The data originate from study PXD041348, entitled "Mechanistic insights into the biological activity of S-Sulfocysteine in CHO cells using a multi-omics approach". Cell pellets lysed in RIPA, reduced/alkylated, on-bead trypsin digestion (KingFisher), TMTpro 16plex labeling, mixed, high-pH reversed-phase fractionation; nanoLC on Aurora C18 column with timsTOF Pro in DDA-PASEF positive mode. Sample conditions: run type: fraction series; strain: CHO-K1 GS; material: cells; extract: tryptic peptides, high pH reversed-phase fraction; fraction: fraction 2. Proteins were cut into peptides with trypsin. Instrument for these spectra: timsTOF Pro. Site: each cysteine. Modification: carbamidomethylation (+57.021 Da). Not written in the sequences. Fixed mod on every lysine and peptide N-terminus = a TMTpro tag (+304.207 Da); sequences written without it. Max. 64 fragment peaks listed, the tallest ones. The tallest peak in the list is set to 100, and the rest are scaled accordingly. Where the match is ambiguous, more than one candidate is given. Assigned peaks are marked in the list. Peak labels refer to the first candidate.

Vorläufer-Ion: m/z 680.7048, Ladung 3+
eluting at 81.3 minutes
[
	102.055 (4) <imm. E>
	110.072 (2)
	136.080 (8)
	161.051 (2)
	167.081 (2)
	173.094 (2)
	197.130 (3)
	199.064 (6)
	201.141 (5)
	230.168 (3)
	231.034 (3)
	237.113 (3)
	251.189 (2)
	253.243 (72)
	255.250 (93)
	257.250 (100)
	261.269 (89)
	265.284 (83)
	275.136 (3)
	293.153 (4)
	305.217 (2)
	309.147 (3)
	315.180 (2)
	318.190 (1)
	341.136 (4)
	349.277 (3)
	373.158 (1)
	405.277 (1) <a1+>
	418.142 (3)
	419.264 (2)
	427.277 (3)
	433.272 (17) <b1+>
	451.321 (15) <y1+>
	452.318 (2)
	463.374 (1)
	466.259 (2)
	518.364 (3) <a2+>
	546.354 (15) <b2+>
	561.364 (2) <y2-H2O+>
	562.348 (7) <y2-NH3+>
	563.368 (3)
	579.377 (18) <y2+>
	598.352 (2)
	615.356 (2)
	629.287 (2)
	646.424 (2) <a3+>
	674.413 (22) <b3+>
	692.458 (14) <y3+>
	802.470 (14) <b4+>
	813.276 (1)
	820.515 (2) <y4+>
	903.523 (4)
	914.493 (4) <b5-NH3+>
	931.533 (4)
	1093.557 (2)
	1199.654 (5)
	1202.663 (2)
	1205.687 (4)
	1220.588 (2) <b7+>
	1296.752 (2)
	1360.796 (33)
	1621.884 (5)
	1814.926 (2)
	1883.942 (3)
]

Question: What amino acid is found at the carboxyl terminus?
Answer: It is lysine (K).

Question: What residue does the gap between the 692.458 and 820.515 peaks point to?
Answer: Taking the difference yields 128.057, in agreement with glutamine (Q), residue mass 128.059.

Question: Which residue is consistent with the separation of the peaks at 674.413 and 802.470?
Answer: The spacing comes out at 128.057. That corresponds to glutamine (Q), residue mass 128.059.

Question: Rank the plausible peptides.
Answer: QLQQECEQLQK, very high

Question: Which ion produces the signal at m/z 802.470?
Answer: m/z: 802.470 | Ion: b4+ | Description: the first 4 residues (QLQQ), charge 1+

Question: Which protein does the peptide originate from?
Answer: Serine/threonine-protein kinase SIK3 (A0A8C2LEI3), residues 698 to 708 (shared; other genes: 3).